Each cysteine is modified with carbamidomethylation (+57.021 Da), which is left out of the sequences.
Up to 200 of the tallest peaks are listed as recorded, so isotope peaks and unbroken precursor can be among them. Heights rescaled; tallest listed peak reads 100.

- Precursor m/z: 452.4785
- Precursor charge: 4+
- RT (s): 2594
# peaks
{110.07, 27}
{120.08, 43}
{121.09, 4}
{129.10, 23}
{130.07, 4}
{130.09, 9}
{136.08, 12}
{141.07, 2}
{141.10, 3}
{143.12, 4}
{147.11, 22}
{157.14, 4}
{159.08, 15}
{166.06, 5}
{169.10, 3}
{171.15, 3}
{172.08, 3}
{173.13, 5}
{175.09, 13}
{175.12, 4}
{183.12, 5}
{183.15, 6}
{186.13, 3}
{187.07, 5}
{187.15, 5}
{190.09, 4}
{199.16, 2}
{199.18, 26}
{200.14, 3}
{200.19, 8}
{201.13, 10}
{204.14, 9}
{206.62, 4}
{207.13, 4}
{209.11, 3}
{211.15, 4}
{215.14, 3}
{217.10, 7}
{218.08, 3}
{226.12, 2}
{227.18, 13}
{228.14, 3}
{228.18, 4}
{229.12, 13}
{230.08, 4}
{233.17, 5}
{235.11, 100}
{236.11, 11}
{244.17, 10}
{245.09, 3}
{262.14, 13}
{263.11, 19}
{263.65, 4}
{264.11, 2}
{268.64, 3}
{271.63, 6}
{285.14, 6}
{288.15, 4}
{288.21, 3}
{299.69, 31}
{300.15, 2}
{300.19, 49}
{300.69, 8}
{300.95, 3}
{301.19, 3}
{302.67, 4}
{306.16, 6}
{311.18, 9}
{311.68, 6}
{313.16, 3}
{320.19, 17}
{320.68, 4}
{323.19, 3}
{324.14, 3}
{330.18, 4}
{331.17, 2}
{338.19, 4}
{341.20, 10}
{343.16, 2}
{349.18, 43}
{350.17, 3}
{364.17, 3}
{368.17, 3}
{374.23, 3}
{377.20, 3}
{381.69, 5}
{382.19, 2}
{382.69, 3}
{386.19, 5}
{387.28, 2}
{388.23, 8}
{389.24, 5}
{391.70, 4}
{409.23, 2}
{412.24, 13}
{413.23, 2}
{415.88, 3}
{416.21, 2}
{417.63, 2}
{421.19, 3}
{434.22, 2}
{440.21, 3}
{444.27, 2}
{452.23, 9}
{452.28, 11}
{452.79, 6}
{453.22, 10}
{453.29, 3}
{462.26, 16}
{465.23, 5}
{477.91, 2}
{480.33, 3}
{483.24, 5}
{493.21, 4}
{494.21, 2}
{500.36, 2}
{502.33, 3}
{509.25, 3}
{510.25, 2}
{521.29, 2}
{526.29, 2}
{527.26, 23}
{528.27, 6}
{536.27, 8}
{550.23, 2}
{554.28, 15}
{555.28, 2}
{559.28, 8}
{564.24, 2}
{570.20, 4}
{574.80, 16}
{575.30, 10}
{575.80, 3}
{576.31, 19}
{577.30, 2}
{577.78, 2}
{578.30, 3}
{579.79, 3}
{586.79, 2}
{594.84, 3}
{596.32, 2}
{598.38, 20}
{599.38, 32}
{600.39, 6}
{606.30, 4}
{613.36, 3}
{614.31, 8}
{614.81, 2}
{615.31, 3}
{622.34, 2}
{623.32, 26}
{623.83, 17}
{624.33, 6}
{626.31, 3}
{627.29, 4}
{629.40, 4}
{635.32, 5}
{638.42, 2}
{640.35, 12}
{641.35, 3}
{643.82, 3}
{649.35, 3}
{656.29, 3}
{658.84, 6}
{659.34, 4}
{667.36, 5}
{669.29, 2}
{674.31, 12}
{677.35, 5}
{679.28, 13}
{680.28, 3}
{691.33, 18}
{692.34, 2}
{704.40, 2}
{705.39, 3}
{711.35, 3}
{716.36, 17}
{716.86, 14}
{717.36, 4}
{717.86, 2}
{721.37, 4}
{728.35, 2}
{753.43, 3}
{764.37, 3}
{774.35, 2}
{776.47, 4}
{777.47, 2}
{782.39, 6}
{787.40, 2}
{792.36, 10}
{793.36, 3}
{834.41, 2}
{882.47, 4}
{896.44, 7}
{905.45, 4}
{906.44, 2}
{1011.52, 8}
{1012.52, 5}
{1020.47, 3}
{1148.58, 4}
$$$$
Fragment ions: 147.11 y1; 204.14 y2; 341.20 y3; 412.24 y4; 206.62 y4^2; 527.26 y5; 640.35 y6; 320.68 y6^2; 753.43 y7; 882.47 y8; 1011.52 y9; 1148.58 y10; 574.80 y10^2; 623.32 y11^2; 415.88 y11^3; 658.84 y12^2; 716.36 y13^2; 477.91 y13^3; 263.11 b2; 129.10 y1-18; 130.09 y1-17; 186.13 y2-18; 323.19 y3-18; 509.25 y5-18; 622.34 y6-18; 311.68 y6-18^2; 245.09 b2-18; 235.11 a2; 306.16 internal APH; 364.17 internal PHE; 421.19 internal DAPH; 493.21 internal PHEE; 606.30 internal PHEEI; 110.07 Imm-H; 120.08 Imm-F; 121.09 Imm-F M+1; 236.11 a2 M+1; 264.11 b2 M+1; 416.21 y11^3 M+1; 494.21 internal PHEE M+1; 528.27 y5 M+1; 575.30 y10^2 M+1; 575.80 y10^2 M+2; 623.83 y11^2 M+1; 624.33 y11^2 M+2; 641.35 y6 M+1; 659.34 y12^2 M+1; 716.86 y13^2 M+1; 717.36 y13^2 M+2; 717.86 y13^2 M+3; 1012.52 y9 M+1
Candidate: DFIDAPHEEIIDAHGK (confidence 0.99)
Mods: none; Calculated monoisotopic mass: 1805.8584 Da; Mass error: +14.6 ppm; Share of listed intensity explained: 37%; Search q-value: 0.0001; Protein's organism: Carnobacterium maltaromaticum; Order not fixed by the main ion series: D1-F2

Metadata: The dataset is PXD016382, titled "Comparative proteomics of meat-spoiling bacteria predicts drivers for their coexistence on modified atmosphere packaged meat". The sample: material: bacterial cells; medium: meat simulation medium; time: exponential growth phase. Proteins were subjected to digestion with trypsin. The peptide ions were fragmented by HCD; the mass spectrometer was Q Exactive HF-X.